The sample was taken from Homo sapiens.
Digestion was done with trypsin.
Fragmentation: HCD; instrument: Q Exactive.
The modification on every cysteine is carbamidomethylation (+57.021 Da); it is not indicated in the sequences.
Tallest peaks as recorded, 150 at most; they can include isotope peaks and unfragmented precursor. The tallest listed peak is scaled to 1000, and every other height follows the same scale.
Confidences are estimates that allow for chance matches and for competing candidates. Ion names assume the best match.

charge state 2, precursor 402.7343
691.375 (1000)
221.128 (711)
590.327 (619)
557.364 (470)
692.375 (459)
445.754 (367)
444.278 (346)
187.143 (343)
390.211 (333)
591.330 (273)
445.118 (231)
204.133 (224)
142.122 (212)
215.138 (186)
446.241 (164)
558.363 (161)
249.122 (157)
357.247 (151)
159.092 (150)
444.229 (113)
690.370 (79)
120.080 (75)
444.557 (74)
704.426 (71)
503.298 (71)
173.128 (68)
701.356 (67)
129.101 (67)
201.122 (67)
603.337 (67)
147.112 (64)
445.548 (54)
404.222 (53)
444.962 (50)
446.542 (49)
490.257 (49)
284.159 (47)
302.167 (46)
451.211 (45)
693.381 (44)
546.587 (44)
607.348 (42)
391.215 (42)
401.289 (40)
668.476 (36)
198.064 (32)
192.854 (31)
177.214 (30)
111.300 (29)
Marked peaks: 129.10 (y1-H2O); 147.11 (y1); 159.09 (imm. W); 173.13 (int(SL-CO)); 187.14 (a2); 201.12 (int(SL)); 204.13 (y2); 215.14 (b2); 284.16 (b3-H2O); 302.17 (b3); 390.21 (y3); 391.22 (y3+i); 503.30 (y4); 590.33 (y5); 591.33 (y5+i); 691.38 (y6); 692.38 (y6+i); 693.38 (y6+2i)
Proposed sequence: ITSLWGK
Reliability: near certain, 99%
Also possible: -
Precursor error: -0.1 ppm
Intensity explained: 50%
Termini: one end was not made by the enzyme
Residues whose order the peaks leave open: none